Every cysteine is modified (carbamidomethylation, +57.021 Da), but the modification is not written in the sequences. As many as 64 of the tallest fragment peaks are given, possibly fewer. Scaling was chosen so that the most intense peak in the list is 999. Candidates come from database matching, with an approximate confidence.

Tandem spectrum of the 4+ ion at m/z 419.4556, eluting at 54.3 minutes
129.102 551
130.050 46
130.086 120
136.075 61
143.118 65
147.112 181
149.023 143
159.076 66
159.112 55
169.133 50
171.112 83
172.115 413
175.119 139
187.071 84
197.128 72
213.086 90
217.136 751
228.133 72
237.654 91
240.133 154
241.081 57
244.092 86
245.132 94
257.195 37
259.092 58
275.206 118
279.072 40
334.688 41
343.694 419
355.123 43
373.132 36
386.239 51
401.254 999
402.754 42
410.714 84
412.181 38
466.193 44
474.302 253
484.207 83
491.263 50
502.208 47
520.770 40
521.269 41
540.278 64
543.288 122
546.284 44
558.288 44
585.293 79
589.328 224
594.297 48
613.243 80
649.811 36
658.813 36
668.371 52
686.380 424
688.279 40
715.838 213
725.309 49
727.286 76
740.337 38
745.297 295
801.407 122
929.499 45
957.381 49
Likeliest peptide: MLGGEEEKDPDAQKK (confidence 0.99)
Calculated mass: 1673.7931 Da | Protein: Complexin-2 (Cplx2, P84087) | Protein's organism: Rattus norvegicus | Residues whose order the peaks leave open: M1-L2, A12-Q13
Peak identities:
129.102 551 y1-18
130.050 46 n/a
130.086 120 y1-17
136.075 61 n/a
143.118 65 int(LG-28)
147.112 181 y1
149.023 143 n/a
159.076 66 int(GE-28)
159.112 55 n/a
169.133 50 n/a
171.112 83 int(LG)
172.115 413 n/a
175.119 139 n/a
187.071 84 int(GE)
197.128 72 n/a
213.086 90 int(DP)
217.136 751 a2
228.133 72 int(LGG)
237.654 91 y4^2
240.133 154 n/a
241.081 57 int(EE-18)
244.092 86 int(GGE)
245.132 94 b2
257.195 37 y2-18
259.092 58 int(EE)
275.206 118 y2
279.072 40 n/a
334.688 41 y6-18^2
343.694 419 y6^2
355.123 43 n/a
373.132 36 int(GGEE)
386.239 51 y3-17
401.254 999 n/a
402.754 42 n/a
410.714 84 n/a
412.181 38 int(PDAQ)
466.193 44 n/a
474.302 253 y4
484.207 83 n/a
491.263 50 n/a
502.208 47 n/a
520.770 40 y9-18^2
521.269 41 y9-18^2 13C
540.278 64 int(PDAQK)
543.288 122 n/a
546.284 44 n/a
558.288 44 n/a
585.293 79 y10-18^2
589.328 224 y5
594.297 48 y10^2
613.243 80 n/a
649.811 36 y11-18^2
658.813 36 y11^2
668.371 52 y6-18
686.380 424 y6
688.279 40 n/a
715.838 213 y13^2
725.309 49 n/a
727.286 76 n/a
740.337 38 n/a
745.297 295 n/a
801.407 122 y7
929.499 45 y8
957.381 49 n/a

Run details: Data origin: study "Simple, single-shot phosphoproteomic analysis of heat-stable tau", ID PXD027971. Species in the dataset: Macaca mulatta and Rattus norvegicus. The digestion used trypsin. Source instrument: Q Exactive.